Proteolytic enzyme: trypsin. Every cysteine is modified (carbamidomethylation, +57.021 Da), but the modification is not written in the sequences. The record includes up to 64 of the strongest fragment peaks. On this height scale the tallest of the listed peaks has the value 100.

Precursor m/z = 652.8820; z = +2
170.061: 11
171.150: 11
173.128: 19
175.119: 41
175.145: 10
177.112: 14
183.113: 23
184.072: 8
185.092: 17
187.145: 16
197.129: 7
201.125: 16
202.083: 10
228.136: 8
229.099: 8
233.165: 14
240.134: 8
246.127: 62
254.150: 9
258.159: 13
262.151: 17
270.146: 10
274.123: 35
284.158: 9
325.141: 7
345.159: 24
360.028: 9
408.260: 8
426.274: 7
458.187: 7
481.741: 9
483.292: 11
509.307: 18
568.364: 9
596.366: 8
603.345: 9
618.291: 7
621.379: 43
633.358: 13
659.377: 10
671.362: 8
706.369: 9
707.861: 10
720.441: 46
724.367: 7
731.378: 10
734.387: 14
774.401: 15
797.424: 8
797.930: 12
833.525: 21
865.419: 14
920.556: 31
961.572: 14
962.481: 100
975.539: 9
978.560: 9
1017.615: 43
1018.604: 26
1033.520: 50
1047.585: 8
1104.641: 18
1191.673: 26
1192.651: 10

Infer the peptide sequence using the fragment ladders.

Precursor (2+) at m/z 652.8820: neutral mass 1303.749 Da.

For the y series, read from the C-terminus and start from water plus a proton (19.018):
y1 175.119: +156.101 = R
y 621.379: +446.260 = unidentified residues
y 720.441: +99.062 = V
y 833.525: +113.084 = L/I
y 920.556: +87.031 = S
y 1017.615: +97.059 = P
y 1104.641: +87.026 = S
y 1191.673: +87.032 = S
Remainder from the last y ion to MH+: 113.08 = L/I

That gives LSSPSLV(446.260 Da)R; these steps do not settle the rest. Read L as L or I.

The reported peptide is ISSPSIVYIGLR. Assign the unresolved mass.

YIGL accounts for the 446.260 gap (calc. 446.253).
Calculated mass 1303.750 Da; observed 1303.749 Da.

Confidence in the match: almost certain, 99%
What each peak is: y6 at 720.441; y5 at 621.379; y9 at 1017.615; y1 at 175.119; y8 at 920.556; y11 at 1191.673; b2-H2O at 183.113; y7 at 833.525; a2 at 173.128; y10 at 1104.641; y9++ at 509.307; b2 at 201.125; b3-H2O at 270.146